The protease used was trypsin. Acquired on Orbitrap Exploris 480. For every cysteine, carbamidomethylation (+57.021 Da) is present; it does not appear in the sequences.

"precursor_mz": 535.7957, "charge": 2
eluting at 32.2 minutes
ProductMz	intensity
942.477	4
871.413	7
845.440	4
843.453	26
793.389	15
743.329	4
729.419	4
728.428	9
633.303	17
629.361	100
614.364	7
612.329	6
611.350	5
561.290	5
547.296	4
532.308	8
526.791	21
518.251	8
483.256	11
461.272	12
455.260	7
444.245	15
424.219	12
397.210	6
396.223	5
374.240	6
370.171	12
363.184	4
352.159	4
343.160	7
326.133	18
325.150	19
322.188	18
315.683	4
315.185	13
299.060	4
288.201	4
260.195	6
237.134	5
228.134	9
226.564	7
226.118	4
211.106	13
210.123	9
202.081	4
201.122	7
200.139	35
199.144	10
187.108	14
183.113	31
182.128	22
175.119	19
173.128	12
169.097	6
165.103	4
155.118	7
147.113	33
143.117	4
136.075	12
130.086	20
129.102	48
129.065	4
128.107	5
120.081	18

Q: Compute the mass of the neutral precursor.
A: The calculation (m/z − 1.00728) × 2 returns 1069.577 Da.

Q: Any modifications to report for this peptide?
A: No reportable modification.

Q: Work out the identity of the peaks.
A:
ion	m/z
y1	147.11
y2	260.20
y3	374.24
y4	461.27
y5	532.31
y6	629.36
y6(2+)	315.19
y7	728.43
y8	843.45
b2	228.13
b3	343.16
y1-H2O	129.10
y1-NH3	130.09
y4-NH3	444.25
y6-H2O	611.35
y6-NH3	612.33
b2-H2O	210.12
b2-NH3	211.11
b3-H2O	325.15
b3-NH3	326.13
b4-H2O	424.22
b8-H2O	793.39
a2	200.14
p-H2O(2+)	526.79
int(PA)	169.10
int(SN)	202.08
int(PASN)	370.17
int(PASNL)	483.26

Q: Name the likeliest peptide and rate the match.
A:
  QVDVPASNLK (confidence 99%)

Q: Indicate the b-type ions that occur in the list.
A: b2 and b3.

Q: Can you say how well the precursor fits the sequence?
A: Since the calculated m/z is 535.7957, the error works out to +0.1 ppm.

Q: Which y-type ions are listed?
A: y1, y2, y3, y4, y5, y6, y7 and y8.

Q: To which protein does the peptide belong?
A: Small ribosomal subunit protein uS8 (rpsH, H9UD83), residues 23 to 32.